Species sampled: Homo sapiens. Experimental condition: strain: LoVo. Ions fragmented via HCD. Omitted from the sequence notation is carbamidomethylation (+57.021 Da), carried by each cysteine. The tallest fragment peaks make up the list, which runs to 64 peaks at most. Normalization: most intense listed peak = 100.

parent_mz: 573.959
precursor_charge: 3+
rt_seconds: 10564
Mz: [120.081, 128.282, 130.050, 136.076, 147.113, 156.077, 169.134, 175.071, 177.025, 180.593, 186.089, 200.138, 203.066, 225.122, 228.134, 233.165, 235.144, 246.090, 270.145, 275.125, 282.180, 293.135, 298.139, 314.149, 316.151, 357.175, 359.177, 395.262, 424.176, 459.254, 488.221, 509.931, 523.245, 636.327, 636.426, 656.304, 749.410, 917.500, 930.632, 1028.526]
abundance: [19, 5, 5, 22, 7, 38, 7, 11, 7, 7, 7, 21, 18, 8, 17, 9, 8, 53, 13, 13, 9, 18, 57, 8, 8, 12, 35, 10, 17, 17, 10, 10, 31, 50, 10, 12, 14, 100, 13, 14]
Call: DSIMNIEPAILVMHH (confidence 99%)
Modifications: none
Elemental formula: C75H122N20O22S2
Calculated mass: 1718.8484 Da
Share of listed intensity explained: 72%
Source protein: Integrator complex subunit 3 (INTS3, Q68E01)
Stretches of unproven order: D1-S2, M4-E7, P8-A9
Fragment annotation:
156.077 y1+
293.135 y2+
424.176 y3+
523.245 y4+
636.327 y5+
749.410 y6+
917.500 y8+
459.254 y8++
203.066 b2+
316.151 b3+
275.125 y2-H2O+
1028.526 y9-H2O+
298.139 b3-H2O+
656.304 b6-H2O+
175.071 a2+
200.138 int(NI-CO)
228.134 int(NI)
246.090 int(MN)
282.180 int(PAI)
357.175 int(NIE)
395.262 int(PAIL)